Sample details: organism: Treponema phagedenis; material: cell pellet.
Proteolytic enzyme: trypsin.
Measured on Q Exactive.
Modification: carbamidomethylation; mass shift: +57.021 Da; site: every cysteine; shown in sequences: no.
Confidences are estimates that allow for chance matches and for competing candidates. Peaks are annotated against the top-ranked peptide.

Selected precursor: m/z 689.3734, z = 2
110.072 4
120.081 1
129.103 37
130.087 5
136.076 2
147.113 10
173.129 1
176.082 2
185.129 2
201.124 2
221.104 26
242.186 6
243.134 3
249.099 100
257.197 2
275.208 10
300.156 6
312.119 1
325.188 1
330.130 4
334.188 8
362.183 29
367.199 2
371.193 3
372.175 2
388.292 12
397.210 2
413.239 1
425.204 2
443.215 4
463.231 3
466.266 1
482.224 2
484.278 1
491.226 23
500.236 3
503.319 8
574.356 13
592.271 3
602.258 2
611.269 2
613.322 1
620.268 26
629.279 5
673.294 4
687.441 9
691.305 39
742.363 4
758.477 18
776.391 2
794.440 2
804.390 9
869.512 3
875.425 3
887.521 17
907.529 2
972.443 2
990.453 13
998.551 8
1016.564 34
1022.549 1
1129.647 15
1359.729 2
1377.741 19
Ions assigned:
- 147.113: y1
- 275.208: y2
- 388.292: y3
- 503.319: y4
- 574.356: y5
- 687.441: y6
- 758.477: y7
- 887.521: y8
- 1016.564: y9
- 1129.647: y10
- 249.099: b2
- 362.183: b3
- 491.226: b4
- 620.268: b5
- 691.305: b6
- 804.390: b7
- 875.425: b8
- 990.453: b9
- 129.103: y1-H2O
- 130.087: y1-NH3
- 257.197: y2-H2O
- 869.512: y8-H2O
- 998.551: y9-H2O
- 602.258: b5-H2O
- 673.294: b6-H2O
- 972.443: b9-H2O
- 221.104: a2
- 334.188: a3
- 463.231: a4
- 592.271: a5
- 776.391: a7
- 1377.741: precursor
- 185.129: AI internal
- 242.186: LK internal
- 243.134: IE internal
- 300.156: IAD internal
- 312.119: EEA-H2O internal
- 330.130: EEA internal
- 371.193: AIAD internal
- 372.175: IEE internal
- 413.239: IADL internal
- 443.215: IEEA internal
- 110.072: imm(H)
Best candidate: [Gln->pyro-Glu]-QHIEEAIADLKK
ID confidence: confident, 99%
Other possibilities: nothing close
PTMs: cyclisation to pyroglutamate on the N-terminus
Molecular formula: C61H100N16O20
Calculated monoisotopic mass: 1376.7300 Da
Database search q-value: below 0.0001
Protein match: Chaperone protein DnaK (dnaK, A0A0B7GVT9)
Observed mass: 1376.732 Da
Order not fixed by the main ion series: Q1-H2